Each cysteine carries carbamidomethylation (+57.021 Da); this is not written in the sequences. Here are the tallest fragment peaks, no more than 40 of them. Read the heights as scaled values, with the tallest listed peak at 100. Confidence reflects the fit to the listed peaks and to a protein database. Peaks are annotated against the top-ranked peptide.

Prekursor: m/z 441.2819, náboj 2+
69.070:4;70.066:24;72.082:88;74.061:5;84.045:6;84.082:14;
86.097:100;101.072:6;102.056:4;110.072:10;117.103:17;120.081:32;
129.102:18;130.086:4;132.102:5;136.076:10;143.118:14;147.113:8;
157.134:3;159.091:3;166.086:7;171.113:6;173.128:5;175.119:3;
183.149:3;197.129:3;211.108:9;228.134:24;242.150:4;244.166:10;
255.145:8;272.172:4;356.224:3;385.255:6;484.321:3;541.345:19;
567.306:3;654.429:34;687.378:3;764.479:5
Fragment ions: 175.119 is y1; 272.172 is y2; 385.255 is y3; 484.321 is y4; 541.345 is y5; 654.429 is y6; 228.134 is b2; 255.145 is y2-NH3; 211.108 is b2-NH3; 143.118 is internal-LG-CO; 171.113 is internal-LG; 242.150 is internal-QL; 70.066 is imm(P); 72.082 is imm(V); 84.045 is imm(Q-NH3); 86.097 is imm(L/I); 101.072 is imm(Q)
Matches:
* VQLGVLPR (0.99)
PTMs: none
Formula: C40H72N12O10
Intensity explained: 67%
Backbone bonds with an ion: 6 of 7
Measured neutral mass: 880.549 Da
Specificity: one end was not made by the enzyme
Stretches of unproven order: V1-Q2

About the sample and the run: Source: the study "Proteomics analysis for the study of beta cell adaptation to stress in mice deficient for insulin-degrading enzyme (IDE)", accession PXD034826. The sample was taken from Mus musculus. Sample details: strain: NOD; material: pancreatic islets. Proteins were subjected to digestion with trypsin. Spectrometer: timsTOF. These are deconvoluted peaks, so an ion of higher charge, the precursor included, can appear at its 1+ m/z.